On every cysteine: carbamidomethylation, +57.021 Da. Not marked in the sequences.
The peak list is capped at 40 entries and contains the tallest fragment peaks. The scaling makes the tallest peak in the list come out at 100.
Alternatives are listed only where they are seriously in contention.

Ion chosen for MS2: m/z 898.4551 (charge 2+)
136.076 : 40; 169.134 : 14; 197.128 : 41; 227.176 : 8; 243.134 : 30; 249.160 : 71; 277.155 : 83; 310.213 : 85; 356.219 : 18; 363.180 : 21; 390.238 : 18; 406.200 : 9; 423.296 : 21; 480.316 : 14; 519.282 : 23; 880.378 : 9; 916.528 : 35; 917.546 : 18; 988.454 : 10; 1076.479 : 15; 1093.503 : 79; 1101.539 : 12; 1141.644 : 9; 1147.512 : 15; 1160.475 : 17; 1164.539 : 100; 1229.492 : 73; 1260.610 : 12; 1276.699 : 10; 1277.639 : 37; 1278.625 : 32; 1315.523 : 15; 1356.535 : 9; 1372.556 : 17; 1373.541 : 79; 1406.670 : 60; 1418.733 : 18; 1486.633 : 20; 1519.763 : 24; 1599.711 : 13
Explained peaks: y8+ (880.378), y10+ +GR (1093.503), y11+ +A (1164.539), y12+ +L (1277.639), y13+ +E (1406.670), y14+ +L (1519.763), b2+ +YL (277.155), b3+ +L (390.238), b4+ +E (519.282), b8+ (916.528), b10+ +PQ (1141.644), b12+ +YN (1418.733), y10-NH3+ (1076.479), y11-NH3+ (1147.512), y12-NH3+ (1260.610), a2+ (249.160), int(LL) (227.176), int(LE) (243.134), int(LLE) (356.219), Y immonium (136.076)
Shortlist:
* YLLELAGRPQYNNSAS 0.99
Formula: C79H122N22O26
Calculated mass: 1794.8901 Da
Precursor error: +3.1 ppm
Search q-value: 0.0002
Measured neutral mass: 1794.896 Da

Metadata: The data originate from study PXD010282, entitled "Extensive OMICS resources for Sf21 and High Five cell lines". Organisms in this study: Spodoptera frugiperda and Trichoplusia ni. Conditions of this sample: strain: High Five; material: cells; extract: tryptic peptides, high pH reversed-phase prefractionated; method: MaxQuant Andromeda peak list, HCD FTMS. The peptides result from digestion with trypsin. Processing: isotope clusters collapsed and converted to charge 1; other peaks left as measured.